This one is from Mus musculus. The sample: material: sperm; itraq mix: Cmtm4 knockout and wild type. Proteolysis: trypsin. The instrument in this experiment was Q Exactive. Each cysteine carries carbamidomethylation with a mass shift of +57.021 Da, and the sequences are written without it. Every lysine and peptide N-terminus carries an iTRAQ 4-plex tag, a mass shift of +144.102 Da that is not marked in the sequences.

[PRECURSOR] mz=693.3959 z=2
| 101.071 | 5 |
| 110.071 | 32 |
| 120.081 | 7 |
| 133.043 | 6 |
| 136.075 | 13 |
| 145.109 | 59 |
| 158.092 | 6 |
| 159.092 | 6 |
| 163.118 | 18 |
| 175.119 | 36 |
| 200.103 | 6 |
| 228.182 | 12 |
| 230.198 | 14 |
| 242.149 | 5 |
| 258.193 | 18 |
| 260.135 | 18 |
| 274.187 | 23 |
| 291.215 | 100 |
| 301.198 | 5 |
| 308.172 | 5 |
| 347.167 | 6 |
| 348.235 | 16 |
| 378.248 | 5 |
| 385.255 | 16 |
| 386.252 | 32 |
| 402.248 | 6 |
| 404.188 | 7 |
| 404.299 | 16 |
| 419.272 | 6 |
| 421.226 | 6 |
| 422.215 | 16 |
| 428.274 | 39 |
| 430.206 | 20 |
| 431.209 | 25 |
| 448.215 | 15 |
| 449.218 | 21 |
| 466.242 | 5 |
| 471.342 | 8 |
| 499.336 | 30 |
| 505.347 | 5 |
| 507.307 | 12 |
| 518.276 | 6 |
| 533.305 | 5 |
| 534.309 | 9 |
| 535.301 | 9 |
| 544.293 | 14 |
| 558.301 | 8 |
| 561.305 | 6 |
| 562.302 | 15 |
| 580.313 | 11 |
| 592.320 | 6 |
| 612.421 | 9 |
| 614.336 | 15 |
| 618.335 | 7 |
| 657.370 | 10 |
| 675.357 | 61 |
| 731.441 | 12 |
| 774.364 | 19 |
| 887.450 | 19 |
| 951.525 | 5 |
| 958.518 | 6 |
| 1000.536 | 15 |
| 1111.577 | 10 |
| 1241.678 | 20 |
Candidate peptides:
#1 LQLLCGEHK [firm, 99%]
PTMs: only the fixed ones; Chemical formula: C55[13C]6H104N16[15N]2O16S; Precursor mass error: +2.3 ppm; Intensity explained: 46%; Bond coverage: 7 of 8; Protein's organism: Mus musculus; Measured neutral mass: 1384.777 Da; Residues whose order the peaks leave open: G6-E7
Ion assignments:
y_1+ 291.215
y_2+ 428.274
y_4+ 614.336
y_5+ 774.364
y_6+ 887.450
y_7+ 1000.536
b_1+ 258.193
b_2+ 386.252
b_3+ 499.336
b_4+ 612.421
b_7+ 958.518
y_1-NH3+ 274.187
y_8-NH3+ 1111.577
a_1+ 230.198
a_3+ 471.342
Q immonium 101.071
H immonium 110.071
C(cam) immonium 133.043
tag ion 145.109